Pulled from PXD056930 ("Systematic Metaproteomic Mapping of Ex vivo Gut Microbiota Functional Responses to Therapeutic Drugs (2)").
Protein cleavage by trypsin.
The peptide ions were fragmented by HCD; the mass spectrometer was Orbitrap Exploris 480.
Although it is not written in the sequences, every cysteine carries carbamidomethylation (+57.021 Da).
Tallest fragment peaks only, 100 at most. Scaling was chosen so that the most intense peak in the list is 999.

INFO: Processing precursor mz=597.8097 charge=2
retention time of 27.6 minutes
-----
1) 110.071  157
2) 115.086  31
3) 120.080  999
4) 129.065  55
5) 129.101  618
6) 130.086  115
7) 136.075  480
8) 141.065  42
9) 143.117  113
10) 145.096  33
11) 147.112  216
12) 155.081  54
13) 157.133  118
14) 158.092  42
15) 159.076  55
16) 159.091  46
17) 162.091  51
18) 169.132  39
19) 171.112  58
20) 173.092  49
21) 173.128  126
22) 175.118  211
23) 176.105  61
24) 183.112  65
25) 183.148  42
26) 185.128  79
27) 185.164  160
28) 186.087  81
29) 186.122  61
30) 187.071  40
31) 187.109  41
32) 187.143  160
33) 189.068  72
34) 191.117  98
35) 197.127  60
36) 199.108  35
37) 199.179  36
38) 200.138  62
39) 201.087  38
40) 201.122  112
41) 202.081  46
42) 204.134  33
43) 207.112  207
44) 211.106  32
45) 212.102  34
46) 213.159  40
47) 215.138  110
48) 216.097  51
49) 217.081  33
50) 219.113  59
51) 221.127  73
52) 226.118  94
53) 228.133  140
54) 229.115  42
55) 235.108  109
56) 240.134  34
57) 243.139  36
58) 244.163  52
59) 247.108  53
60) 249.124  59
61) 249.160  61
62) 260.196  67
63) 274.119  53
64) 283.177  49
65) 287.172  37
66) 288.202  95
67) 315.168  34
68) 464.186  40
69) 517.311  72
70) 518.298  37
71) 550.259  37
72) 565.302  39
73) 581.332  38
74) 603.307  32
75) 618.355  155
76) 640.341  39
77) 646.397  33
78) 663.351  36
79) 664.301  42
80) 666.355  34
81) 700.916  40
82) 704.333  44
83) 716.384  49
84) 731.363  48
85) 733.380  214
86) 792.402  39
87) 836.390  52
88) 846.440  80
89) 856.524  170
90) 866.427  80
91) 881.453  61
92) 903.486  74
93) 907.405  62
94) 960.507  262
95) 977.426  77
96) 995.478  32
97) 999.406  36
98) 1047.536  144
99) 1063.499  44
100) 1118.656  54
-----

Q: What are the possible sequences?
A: FSGGLDTSAALR - confident

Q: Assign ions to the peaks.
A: [(175.118, "y1"), (288.202, "y2"), (517.311, "y5"), (618.355, "y6"), (733.380, "y7"), (903.486, "y9"), (960.507, "y10"), (1047.536, "y11"), (235.108, "b2"), (907.405, "b10"), (158.092, "y1-NH3"), (274.119, "b3-H2O"), (207.112, "a2"), (202.081, "internal SGG"), (228.133, "internal GGL"), (315.168, "internal SGGL"), (120.080, "imm(F)")]

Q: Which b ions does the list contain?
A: b2 and b10.

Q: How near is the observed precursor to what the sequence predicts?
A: Calculation gives m/z 597.8093, hence an error of +0.7 ppm.